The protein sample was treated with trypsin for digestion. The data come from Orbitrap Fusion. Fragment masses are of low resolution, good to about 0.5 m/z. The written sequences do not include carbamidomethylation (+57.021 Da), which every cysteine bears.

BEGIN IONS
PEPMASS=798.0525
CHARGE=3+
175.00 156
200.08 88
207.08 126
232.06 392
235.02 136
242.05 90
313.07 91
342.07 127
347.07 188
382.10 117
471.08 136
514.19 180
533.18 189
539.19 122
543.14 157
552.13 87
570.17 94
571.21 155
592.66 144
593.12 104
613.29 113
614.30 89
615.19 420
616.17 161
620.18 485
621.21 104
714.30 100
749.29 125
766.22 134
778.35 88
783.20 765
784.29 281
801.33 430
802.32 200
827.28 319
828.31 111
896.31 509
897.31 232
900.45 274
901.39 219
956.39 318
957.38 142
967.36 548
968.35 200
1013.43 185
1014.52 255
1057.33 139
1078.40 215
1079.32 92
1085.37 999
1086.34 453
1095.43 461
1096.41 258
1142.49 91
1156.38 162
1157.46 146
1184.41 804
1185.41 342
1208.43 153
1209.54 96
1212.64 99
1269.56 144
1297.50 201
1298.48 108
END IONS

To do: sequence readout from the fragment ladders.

The neutral mass calculated from the precursor m/z 798.0525 and charge 3+ is 2391.136 Da.

We read the y series from the C-terminus, starting from water plus a proton (19.018):
y1 175.00: +155.98 = R
y2 232.06: +57.06 = G
y3 347.07: +115.01 = D
y4 533.18: +186.11 = W
y5 620.18: +87.00 = S
y6 783.20: +163.02 = Y
y7 896.31: +113.11 = L/I
y8 967.36: +71.05 = A
y9 1095.43: +128.07 = K/Q
y10 1208.43: +113.00 = L/I
What is left from the last y ion to MH+: 1183.71 = an open gap

b ladder, starting at 1.007 for a proton, read from the N-terminus:
b? 514.19: +513.18 = an open gap
b? 615.19: +101.00 = T
b? 827.28: +212.09 = tentatively D + P, or L/I + V, order unknown
b? 956.39: +129.11 = E
b? 1085.37: +128.98 = E
b? 1184.41: +99.04 = V
b? 1297.50: +113.09 = L/I

Together the steps give {513.18}T{212.09}EEVL(K/Q)ALYSWDGR, with each open stretch written as its mass. L is written for L/I.

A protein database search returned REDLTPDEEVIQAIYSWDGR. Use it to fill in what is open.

REDL accounts for the 513.18 gap (calc. 513.255).
PD accounts for the 212.09 gap (calc. 212.080).
Total: 2391.134 Da calculated, 2391.136 Da from the precursor.

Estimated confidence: 0.99
Assignments:
  1085.37 b9
  1184.41 b10
  783.20 y6
  967.36 y8
  896.31 y7
  620.18 y5
  1095.43 y9
  1086.34 b9 iso1
  615.19 b5
  232.06 y2
  1185.41 b10 iso1
  827.28 b7
  956.39 b8
  784.29 y6 iso1
  1096.41 y9 iso1
  1014.52 b17-H2O(2+)
  897.31 y7 iso1
  1078.40 y9-NH3
  1297.50 b11
  968.35 y8 iso1
  533.18 y4
  347.07 y3
  514.19 b4
  616.17 b5 iso1
  543.14 b9(2+)
  175.00 y1
  1208.43 y10
  592.66 b10(2+)
  957.38 b8 iso1
  1057.33 a9
  766.22 y6-NH3
  749.29 b13(2+)
  828.31 b7 iso1
  1298.48 b11 iso1
  621.21 y5 iso1
  1209.54 y10 iso1
  1079.32 y9-NH3 iso1